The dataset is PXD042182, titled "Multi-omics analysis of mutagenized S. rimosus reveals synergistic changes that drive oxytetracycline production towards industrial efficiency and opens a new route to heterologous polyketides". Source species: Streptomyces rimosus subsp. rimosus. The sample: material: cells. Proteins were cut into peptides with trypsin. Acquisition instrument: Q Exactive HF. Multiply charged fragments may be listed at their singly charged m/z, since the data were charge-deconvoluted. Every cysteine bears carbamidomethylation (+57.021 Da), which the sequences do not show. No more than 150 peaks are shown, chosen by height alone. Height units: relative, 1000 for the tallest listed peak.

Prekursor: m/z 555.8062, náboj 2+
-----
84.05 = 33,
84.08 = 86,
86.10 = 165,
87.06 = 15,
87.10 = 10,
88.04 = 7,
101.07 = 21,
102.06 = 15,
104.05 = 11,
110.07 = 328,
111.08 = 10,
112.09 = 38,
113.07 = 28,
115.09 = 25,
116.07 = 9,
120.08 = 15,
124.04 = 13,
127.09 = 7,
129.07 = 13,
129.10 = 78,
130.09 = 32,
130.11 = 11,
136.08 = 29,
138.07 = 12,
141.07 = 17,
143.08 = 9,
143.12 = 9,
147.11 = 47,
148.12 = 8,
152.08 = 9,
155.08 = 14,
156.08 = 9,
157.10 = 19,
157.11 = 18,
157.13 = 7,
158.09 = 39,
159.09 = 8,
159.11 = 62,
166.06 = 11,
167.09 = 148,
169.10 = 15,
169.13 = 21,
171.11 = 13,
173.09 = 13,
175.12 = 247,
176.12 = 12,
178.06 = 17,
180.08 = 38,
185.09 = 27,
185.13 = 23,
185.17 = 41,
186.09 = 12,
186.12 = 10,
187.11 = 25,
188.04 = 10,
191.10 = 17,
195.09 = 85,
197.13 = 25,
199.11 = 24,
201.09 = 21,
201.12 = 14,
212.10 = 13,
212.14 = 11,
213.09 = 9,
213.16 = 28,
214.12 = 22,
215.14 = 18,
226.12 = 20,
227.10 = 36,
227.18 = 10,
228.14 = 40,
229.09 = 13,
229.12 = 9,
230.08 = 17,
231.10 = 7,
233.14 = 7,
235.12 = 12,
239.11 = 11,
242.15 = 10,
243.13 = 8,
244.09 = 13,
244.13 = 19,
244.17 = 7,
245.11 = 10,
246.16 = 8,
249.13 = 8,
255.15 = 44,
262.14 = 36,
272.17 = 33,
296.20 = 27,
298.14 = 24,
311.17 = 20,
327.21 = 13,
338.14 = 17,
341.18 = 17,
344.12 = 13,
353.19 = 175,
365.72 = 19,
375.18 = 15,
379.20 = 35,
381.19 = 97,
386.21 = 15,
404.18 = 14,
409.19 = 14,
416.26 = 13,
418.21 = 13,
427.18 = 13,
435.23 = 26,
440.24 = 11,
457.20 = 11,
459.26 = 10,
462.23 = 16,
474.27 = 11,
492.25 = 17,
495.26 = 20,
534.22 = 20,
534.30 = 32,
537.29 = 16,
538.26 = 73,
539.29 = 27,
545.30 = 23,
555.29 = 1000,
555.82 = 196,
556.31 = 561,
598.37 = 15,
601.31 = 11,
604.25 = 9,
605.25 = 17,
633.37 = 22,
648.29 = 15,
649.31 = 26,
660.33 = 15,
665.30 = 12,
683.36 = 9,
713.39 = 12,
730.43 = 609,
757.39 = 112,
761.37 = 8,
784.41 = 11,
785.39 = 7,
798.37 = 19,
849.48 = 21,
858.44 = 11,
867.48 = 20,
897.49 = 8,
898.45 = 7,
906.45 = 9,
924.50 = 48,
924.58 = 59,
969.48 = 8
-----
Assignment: SVGHPVVYPR
Confidence: 99%
Modified residues: none; Chemical formula: C51H79N15O13; Theoretical neutral mass: 1109.5982 Da; Mass error: -0.3 ppm; Explained intensity: 38%; Cleavages seen: 8 of 9; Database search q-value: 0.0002; Source protein: Citrate synthase (gltA2, A0ABY3Z882); Location: 184-193; Species: Streptomyces rimosus; Observed mass: 1109.598 Da; Order not shown by the fragments: S1-V2
Peak annotations: 110.07 H immonium, 111.08 H immonium+i, 112.09 R-NH3 immonium, 129.10 internal VG-CO, 130.11 internal VG-CO+i, 136.08 Y immonium, 157.10 internal VG, 157.11 y_1-H2O, 158.09 y_1-NH3, 159.11 a_2, 167.09 internal GH-CO, 169.10 b_2-H2O, 169.13 internal PV-CO, 175.12 y_1, 176.12 y_1+i, 187.11 b_2, 195.09 internal GH, 197.13 internal PV, 226.12 b_3-H2O, 235.12 internal HP, 244.13 b_3, 255.15 y_2-NH3, 272.17 y_2, 296.20 internal PVV, 353.19 a_4, 365.72 y_6^2, 381.19 b_4, 418.21 y_3-NH3, 435.23 y_3, 459.26 internal PVVY, 534.30 y_4, 633.37 y_5, 713.39 y_6-NH3, 730.43 y_6, 867.48 y_7, 924.50 y_8